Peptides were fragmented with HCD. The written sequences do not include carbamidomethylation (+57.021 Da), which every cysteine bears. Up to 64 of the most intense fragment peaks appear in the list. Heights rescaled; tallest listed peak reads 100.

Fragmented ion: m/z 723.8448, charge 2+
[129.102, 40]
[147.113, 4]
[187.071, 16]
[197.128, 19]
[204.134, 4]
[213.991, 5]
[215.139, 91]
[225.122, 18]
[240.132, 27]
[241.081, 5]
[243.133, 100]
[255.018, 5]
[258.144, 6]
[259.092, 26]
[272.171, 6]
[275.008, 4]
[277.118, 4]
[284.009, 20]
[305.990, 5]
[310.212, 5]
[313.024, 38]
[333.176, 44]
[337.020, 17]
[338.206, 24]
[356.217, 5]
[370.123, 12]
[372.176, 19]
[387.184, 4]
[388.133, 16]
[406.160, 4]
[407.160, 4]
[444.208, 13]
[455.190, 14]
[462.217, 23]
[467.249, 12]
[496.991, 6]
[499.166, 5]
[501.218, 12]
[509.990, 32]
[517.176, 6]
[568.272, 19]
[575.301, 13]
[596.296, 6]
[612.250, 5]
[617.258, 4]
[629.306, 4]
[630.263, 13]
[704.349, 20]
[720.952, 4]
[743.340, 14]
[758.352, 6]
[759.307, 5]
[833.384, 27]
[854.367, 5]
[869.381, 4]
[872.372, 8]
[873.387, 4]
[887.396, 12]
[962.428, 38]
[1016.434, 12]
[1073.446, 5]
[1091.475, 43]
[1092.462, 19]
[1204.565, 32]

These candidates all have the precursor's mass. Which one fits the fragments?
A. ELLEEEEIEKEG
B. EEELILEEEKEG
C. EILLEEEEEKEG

Final answer: A, ELLEEEEIEKEG. b and y ions matched: 12 for A, 6 for B and 6 for C.

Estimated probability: 99%
Marked peaks: 187.07 -> y2-H2O; 215.14 -> a2; 225.12 -> b2-H2O; 240.13 -> internal EK-H2O; 241.08 -> internal EE-H2O; 243.13 -> b2; 258.14 -> internal EK; 259.09 -> internal EE; 333.18 -> y3; 338.21 -> b3-H2O; 356.22 -> b3; 370.12 -> internal EEE-H2O; 372.18 -> internal LEE; 387.18 -> internal EKE; 388.13 -> internal EEE; 444.21 -> y4-H2O; 462.22 -> y4; 467.25 -> b4-H2O; 501.22 -> internal LEEE; 517.18 -> internal EEEE; 575.30 -> y5; 596.30 -> b5-H2O; 704.35 -> y6; 743.34 -> b6; 833.38 -> y7; 854.37 -> b7-H2O; 872.37 -> b7; 962.43 -> y8; 1073.45 -> y9-H2O; 1091.48 -> y9; 1204.57 -> y10